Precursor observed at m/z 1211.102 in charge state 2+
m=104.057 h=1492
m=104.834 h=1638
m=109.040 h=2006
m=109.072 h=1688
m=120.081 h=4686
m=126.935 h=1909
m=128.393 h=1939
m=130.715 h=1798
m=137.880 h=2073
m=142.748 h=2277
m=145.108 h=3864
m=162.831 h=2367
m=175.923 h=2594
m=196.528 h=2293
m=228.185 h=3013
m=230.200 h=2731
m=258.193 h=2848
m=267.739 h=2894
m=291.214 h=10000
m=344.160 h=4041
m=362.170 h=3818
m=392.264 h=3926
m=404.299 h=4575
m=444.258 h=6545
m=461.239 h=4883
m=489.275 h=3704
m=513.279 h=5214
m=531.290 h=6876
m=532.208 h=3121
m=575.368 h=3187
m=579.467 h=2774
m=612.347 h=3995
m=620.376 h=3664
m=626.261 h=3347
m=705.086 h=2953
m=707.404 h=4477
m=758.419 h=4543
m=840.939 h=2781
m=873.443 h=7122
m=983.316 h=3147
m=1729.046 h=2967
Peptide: (+144.10)-LGESVQDLSSFDEYSSELK(+144.10)
Est. probability: 99%
Chemical formula: C100[13C]6H165N23[15N]2O39; Monoisotopic mass: 2420.1839 Da; Organism: Mus musculus; Neutral mass: 2420.189 Da
Ions assigned: 291.214 y1 +K(+144.10), 404.299 y2 +L, 620.376 y4 +SE, 707.404 y5 +S, 258.193 b1 +(+144.10)-L, 444.258 b3 +GE, 531.290 b4 +S, 758.419 b6 +VQ, 873.443 b7 +D, 513.279 b4-H2O, 612.347 b5-H2O, 230.200 a1, 120.081 Imm-F, 145.108 whole tag

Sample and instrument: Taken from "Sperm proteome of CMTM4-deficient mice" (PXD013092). The biological source of the sample is Mus musculus. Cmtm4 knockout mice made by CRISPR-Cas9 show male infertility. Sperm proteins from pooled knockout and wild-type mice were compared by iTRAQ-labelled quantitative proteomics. Recorded for this sample: material: sperm; itraq mix: Cmtm4 knockout and wild type. Digestion protease: trypsin. Instrument = Q Exactive.